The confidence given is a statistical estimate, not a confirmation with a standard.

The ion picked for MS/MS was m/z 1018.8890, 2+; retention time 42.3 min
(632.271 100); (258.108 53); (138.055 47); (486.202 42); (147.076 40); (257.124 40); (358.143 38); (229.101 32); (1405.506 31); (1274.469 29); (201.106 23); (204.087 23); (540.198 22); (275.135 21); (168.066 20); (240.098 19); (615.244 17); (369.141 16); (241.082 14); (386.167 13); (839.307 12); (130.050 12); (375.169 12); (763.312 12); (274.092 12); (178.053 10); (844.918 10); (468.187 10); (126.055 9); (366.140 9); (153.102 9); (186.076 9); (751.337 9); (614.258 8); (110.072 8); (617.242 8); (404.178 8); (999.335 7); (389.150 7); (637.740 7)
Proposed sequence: AGHC[Carbamidomethyl]NPSDC[Carbamidomethyl]FGAMPMEQQ (good)
Modifications: carbamidomethylation on C4 and carbamidomethylation on C9
Chemical formula: C81H121N25O29S4
Explained intensity: 70%
Species: Mus musculus
Neutral mass: 2035.763 Da
Ion assignments: 110.072 -> immonium H, 130.050 -> y1-NH3+, 147.076 -> y1+, 201.106 -> internal MP-CO, 229.101 -> internal MP, 257.124 -> y2-H2O+, 258.108 -> y2-NH3+, 275.135 -> y2+, 358.143 -> internal PME, 386.167 -> y3-H2O+, 389.150 -> internal MEQ, 404.178 -> y3+, 486.202 -> internal PMEQ, 540.198 -> b5+, 614.258 -> y5-H2O+, 615.244 -> y5-NH3+, 632.271 -> y5+, 637.740 -> b12++, 763.312 -> y6+, 839.307 -> b8+, 999.335 -> b9+, 1274.469 -> b12+, 1405.506 -> b13+

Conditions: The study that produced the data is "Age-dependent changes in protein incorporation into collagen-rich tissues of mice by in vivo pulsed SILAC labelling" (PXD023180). The sample originates from Mus musculus. The sample: treatment: pulsed SILAC heavy lysine diet. Enzyme: trypsin. Fragmentation was carried out by HCD.